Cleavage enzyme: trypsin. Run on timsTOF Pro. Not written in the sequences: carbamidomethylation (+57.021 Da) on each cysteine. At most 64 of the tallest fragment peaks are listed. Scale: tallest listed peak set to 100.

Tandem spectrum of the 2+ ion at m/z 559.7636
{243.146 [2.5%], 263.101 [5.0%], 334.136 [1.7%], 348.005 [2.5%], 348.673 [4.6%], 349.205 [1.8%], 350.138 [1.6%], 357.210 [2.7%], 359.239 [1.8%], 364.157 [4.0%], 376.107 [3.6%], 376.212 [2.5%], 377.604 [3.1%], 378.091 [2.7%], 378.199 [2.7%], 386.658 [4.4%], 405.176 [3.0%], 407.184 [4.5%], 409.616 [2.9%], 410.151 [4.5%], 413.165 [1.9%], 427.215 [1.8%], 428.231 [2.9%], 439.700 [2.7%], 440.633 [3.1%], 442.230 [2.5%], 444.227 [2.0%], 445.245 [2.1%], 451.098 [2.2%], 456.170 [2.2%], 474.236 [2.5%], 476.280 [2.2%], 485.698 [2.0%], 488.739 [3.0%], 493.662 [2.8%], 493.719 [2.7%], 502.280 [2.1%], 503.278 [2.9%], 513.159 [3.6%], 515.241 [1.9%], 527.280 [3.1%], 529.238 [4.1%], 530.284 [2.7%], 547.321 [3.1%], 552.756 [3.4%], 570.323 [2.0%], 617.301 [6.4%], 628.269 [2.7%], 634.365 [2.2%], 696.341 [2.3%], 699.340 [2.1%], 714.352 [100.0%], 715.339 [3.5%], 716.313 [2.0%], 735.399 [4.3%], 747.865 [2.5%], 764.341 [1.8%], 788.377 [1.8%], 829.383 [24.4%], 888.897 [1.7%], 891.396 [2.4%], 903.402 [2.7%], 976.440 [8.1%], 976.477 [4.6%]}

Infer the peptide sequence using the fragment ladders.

The precursor has m/z 559.7636 and charge 2+, which gives a neutral mass of 1117.513 Da.

y series, read from the C-terminus, starting from water plus a proton (19.018):
y(n) 445.245: +426.227 = an unresolved gap
y(n) 502.280: +57.035 = G
y(n) 617.301: +115.021 = D
y(n) 714.352: +97.051 = P
y(n) 829.383: +115.031 = D
y(n) 976.440: +147.057 = F
End of the y ladder to MH+: 142.08 = tentatively A + A

What the steps support is <142.08>FDPDG<426.227>; they leave the rest open.

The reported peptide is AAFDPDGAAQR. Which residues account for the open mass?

The gap of 142.08 is AA, calculated 142.074.
The gap of 426.227 is AAQR, calculated 426.234.
Its calculated mass is 1117.515 Da, and the precursor gives 1117.513.

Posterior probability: 95%
Fragment assignments: 714.35 y7 | 829.38 y8 | 976.44 y9 | 617.30 y6 | 263.10 FD internal | 348.67 y7-18^2 | 405.18 b4 | 428.23 y4-17 | 696.34 y7-18 | 445.25 y4 | 502.28 y5 | 515.24 y10-18^2